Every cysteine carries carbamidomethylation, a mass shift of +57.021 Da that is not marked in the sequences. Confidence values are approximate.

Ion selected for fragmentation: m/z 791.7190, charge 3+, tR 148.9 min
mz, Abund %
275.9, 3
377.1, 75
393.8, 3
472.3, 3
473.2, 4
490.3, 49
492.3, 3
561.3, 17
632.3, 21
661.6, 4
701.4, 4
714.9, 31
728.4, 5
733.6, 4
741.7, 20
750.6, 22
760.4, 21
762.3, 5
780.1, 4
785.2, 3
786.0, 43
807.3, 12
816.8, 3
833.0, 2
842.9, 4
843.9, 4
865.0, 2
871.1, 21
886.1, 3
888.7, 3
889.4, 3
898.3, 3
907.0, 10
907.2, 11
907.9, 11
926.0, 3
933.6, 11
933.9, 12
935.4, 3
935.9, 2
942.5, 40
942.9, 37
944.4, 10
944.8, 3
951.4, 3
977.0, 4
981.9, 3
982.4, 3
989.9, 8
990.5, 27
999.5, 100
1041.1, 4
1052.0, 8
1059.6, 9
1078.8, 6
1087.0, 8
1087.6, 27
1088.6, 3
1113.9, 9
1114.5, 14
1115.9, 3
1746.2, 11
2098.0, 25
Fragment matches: y3 (377.1), y4 (490.3), y5 (561.3), y6 (632.3), y7 (760.4), y10 (1059.6), y15++ (842.9), y19++ (1052.0), y20++ (1087.0), b13++ (714.9), b14++ (750.6), b15++ (807.3), b16++ (871.1), b17++ (907.2), b18++ (942.5), b19++ (999.5), b20 (2098.0), b21++ (1114.5), y4-H2O (472.3), b14-H2O++ (741.7), b18-H2O++ (933.6), b19-H2O++ (989.9), y9 or y17++ (944.4), prec-H2O+++ (786.0)
Match: TVASQSDFHLDLDAIQAAITEK
Posterior probability: 99%
Alternatives: none in contention
Modified residues: none
Formula: C103H165N27O37
Calculated monoisotopic mass: 2372.1860 Da
Error: -21.4 ppm
Bonds covered: 13 of 21
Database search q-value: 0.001
Protein match: Aminotransferase (aspC, K0NIN9)
Position in protein: 146-167
Protein's organism: Desulfobacula toluolica
Measured neutral mass: 2372.135 Da
Residues the ladder does not order: T1-V2, S4-D7, F8-L12

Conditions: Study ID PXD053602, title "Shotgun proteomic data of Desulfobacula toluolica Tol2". Sample: Desulfobacula toluolica Tol2. The study compares proteomes of the sulfate-reducing bacterium Desulfobacula toluolica Tol2 grown on different organic substrates, as part of a comparative proteogenomic analysis of six Desulfobacteraceae members. Soluble proteins were analysed by gel-free shotgun proteomics for each substrate condition. Protease for the digest: trypsin. What were the spectra measured on? Bruker Daltonics amaZon series. Low-resolution MS/MS; allow 0.5 m/z on fragment masses.